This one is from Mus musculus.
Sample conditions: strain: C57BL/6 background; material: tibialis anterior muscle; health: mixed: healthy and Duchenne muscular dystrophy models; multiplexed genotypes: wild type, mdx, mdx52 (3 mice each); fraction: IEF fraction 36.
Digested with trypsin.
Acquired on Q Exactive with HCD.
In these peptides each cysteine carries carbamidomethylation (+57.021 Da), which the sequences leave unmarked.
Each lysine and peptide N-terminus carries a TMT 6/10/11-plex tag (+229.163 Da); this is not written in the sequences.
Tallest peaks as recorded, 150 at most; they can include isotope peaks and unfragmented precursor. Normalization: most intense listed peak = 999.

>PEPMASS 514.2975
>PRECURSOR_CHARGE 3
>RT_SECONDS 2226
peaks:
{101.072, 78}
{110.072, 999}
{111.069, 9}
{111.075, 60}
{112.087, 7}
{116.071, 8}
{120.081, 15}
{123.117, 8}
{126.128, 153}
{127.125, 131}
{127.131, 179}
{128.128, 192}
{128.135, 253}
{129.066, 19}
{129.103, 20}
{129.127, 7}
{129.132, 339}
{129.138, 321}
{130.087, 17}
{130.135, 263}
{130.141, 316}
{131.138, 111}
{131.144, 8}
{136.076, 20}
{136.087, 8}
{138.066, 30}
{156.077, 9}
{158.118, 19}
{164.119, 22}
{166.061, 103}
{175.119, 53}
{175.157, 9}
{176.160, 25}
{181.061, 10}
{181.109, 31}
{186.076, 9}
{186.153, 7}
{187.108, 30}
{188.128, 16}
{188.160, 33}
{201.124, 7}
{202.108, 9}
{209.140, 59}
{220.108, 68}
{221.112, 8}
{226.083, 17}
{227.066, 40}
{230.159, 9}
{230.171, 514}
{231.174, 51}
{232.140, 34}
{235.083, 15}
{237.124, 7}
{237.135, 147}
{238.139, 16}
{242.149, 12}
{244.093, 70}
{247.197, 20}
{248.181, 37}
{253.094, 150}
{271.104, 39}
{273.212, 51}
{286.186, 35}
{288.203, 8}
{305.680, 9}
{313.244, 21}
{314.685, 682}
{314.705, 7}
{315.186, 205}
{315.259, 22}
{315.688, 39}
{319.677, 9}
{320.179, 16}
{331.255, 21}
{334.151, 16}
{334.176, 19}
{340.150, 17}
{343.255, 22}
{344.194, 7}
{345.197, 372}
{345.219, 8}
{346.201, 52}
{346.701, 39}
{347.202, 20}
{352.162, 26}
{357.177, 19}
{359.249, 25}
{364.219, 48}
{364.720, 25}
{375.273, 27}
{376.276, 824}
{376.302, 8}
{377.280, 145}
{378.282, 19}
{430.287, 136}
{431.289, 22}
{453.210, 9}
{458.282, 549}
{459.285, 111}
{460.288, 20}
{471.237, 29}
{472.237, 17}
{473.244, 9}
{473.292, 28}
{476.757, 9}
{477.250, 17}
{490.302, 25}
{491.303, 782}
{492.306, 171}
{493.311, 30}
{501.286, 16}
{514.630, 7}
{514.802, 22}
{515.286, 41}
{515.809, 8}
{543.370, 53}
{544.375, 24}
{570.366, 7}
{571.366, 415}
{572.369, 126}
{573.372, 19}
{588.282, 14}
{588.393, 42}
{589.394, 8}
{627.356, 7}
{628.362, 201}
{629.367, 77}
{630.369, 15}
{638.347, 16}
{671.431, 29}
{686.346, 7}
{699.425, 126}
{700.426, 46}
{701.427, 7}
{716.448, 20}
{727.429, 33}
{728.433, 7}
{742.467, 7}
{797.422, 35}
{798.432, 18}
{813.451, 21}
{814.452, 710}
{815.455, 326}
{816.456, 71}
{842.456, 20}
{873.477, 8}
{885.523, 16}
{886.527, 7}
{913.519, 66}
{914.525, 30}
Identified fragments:
* 101.072 = Q immonium
* 110.072 = H immonium
* 111.075 = H immonium iso1
* 126.128 = reporter ion
* 127.125 = reporter ion
* 127.131 = reporter ion
* 128.128 = reporter ion
* 128.135 = reporter ion
* 129.127 = reporter ion
* 129.132 = reporter ion
* 129.138 = reporter ion
* 130.135 = reporter ion
* 130.141 = reporter ion
* 131.138 = reporter ion
* 131.144 = reporter ion
* 209.140 = VH-CO internal
* 230.171 = tag ion
* 231.174 = tag ion iso1
* 237.135 = VH internal
* 238.139 = VH internal iso1
* 242.149 = LQ internal
* 244.093 = QD internal
* 253.094 = HD internal
* 305.680 = y3-H2O++
* 314.685 = y3++
* 315.186 = y3++ iso1
* 315.688 = y3++ iso2
* 345.197 = b1
* 346.201 = b1 iso1
* 347.202 = b1 iso2
* 352.162 = DVH internal
* 357.177 = LQD internal
* 359.249 = y1-NH3
* 364.219 = y4++
* 364.720 = y4++ iso1
* 376.276 = y1
* 377.280 = y1 iso1
* 378.282 = y1 iso2
* 430.287 = a2
* 431.289 = a2 iso1
* 458.282 = b2
* 459.285 = b2 iso1
* 460.288 = b2 iso2
* 473.292 = y2-H2O
* 476.757 = y6-H2O++
* 477.250 = y6-NH3++
* 491.303 = y2
* 492.306 = y2 iso1
* 493.311 = y2 iso2
* 543.370 = a3
* 544.375 = a3 iso1
* 571.366 = b3
* 572.369 = b3 iso1
* 573.372 = b3 iso2
* 628.362 = y3
* 629.367 = y3 iso1
* 630.369 = y3 iso2
* 671.431 = a4
* 699.425 = b4
* 700.426 = b4 iso1
* 701.427 = b4 iso2
* 727.429 = y4
* 728.433 = y4 iso1
* 797.422 = b5-NH3
* 798.432 = b5-NH3 iso1
* 814.452 = b5
* 815.455 = b5 iso1
* 816.456 = b5 iso2
* 842.456 = y5
* 885.523 = a6
* 886.527 = a6 iso1
* 913.519 = b6
* 914.525 = b6 iso1
Assignment: DLLQDVHDK, near certain, 99%
Modified residues: only the fixed ones
Formula: C62[13C]8H115N15[15N]2O21
Calculated mass: 1539.8663 Da
Precursor error: +2.9 ppm
Share of listed intensity explained: 88%
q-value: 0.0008
Source protein: MKIAA0225 protein (Nup205, Q6ZQG1)
Position in protein: 1372-1380
Protein's organism: Mus musculus
Order not fixed by the main ion series: none